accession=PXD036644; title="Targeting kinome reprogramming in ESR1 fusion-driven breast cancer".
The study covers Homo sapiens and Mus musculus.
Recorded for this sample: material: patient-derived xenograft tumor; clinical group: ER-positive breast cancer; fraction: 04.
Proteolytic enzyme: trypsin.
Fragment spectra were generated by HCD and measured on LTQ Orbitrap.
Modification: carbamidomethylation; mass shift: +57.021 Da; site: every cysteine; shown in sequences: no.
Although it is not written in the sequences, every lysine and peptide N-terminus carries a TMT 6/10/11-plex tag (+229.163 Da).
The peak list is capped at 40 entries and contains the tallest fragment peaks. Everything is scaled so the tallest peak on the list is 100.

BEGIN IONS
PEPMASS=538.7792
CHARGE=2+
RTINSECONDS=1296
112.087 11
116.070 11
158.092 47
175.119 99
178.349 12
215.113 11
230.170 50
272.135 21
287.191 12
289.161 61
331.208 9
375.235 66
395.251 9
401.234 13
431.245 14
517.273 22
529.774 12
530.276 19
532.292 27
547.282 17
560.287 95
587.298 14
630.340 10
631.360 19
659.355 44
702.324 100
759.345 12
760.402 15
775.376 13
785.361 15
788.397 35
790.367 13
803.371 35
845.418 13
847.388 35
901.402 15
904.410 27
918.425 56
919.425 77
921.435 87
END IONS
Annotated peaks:
112.087  immonium R-NH3
158.092  y1-NH3
175.119  y1
215.113  y2-NH3
230.170  tag ion
272.135  y3-NH3
287.191  b1
289.161  y3
431.245  b3
517.273  y5
529.774  p-H2O++
532.292  a4
560.287  b4
631.360  a5
659.355  b5
760.402  a6
788.397  b6
790.367  y8
845.418  b7
First choice: GGSEVEGGR
How sure: probable
Elemental formula: C40[13C]4H74N13[15N]O17
Intensity explained: 49%
Bond coverage: 7 of 8
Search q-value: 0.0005
Precursor neutral mass: 1075.544 Da